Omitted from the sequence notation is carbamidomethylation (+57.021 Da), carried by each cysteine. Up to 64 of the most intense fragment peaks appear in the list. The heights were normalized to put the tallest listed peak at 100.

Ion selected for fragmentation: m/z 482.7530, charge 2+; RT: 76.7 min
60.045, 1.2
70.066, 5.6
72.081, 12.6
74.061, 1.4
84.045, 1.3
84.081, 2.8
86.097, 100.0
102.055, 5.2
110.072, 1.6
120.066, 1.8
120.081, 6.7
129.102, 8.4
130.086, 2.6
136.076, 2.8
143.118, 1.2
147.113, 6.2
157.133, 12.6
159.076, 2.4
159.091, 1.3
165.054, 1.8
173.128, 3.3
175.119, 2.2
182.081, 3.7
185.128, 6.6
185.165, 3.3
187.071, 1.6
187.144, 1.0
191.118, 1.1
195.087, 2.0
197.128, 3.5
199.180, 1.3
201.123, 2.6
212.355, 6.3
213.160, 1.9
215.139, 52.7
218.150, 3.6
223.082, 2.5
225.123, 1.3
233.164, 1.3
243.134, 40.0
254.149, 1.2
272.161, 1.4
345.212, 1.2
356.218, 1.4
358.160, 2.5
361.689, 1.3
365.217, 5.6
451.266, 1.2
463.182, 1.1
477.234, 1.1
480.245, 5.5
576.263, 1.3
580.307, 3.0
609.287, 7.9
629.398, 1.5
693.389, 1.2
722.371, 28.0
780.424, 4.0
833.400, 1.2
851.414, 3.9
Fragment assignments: y1 147.113, y2 218.150, y3 365.217, y4 480.245, y5 609.287, y6 722.371, y6++ 361.689, y7 851.414, b2 243.134, b3 356.218, y1-H2O 129.102, y1-NH3 130.086, y2-NH3 201.123, y7-H2O 833.400, b2-H2O 225.123, a2 215.139, internal LED 358.160, internal EDFA 463.182, immonium E-H2O 84.045, immonium K-NH3 84.081, immonium L/I 86.097, immonium E 102.055, immonium F 120.081
Possible peptides:
* LELEDFAK [0.99]
Modifications: none | Molecular formula: C44H69N9O15 | Theoretical neutral mass: 963.4913 Da | Error: +0.1 ppm | Share of listed intensity explained: 74% | Bonds covered: 7 of 7 | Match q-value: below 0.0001 | Species: Cryptococcus neoformans | Neutral mass: 963.491 Da | Residues the ladder does not order: none

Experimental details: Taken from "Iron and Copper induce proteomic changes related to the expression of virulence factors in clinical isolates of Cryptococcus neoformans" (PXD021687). The sample was sourced from Cryptococcus neoformans VNI. Protease used: trypsin. Instrument | Q Exactive HF.